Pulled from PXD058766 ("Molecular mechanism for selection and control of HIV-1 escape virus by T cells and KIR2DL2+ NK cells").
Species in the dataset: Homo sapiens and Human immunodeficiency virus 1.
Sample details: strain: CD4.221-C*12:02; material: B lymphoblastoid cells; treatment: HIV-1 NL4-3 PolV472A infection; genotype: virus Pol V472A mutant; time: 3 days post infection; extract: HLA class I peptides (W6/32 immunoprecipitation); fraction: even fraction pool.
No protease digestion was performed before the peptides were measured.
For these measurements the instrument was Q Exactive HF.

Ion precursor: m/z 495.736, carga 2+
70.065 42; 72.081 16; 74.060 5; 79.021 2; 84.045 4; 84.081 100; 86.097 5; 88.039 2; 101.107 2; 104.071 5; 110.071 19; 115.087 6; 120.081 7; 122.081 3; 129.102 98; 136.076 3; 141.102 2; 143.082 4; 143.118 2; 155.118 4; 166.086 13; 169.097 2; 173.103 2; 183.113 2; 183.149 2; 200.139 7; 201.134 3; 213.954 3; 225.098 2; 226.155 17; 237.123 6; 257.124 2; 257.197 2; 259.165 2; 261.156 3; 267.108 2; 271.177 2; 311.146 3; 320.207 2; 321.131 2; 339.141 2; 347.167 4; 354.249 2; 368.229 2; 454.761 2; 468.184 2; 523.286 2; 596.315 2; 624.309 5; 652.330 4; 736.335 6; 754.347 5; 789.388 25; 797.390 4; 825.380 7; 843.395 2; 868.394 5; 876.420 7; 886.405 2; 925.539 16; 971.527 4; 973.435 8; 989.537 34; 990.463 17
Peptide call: NSHESKAAF (confidence 99%)
Calculated mass: 989.4567 Da; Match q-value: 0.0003; Organism: Homo sapiens; Order not shown by the fragments: S5-A7
Fragment ions:
  166.086 y1
  237.123 y2
  523.286 y5
  652.330 y6
  789.388 y7
  876.420 y8
  339.141 b3
  468.184 b4
  754.347 b7
  825.380 b8
  321.131 b3-18
  736.335 b7-18
  311.146 a3
  797.390 a8
  990.463 precursor
  84.045 immonium E-18
  84.081 immonium K-17
  101.107 immonium K
  110.071 immonium H
  120.081 immonium F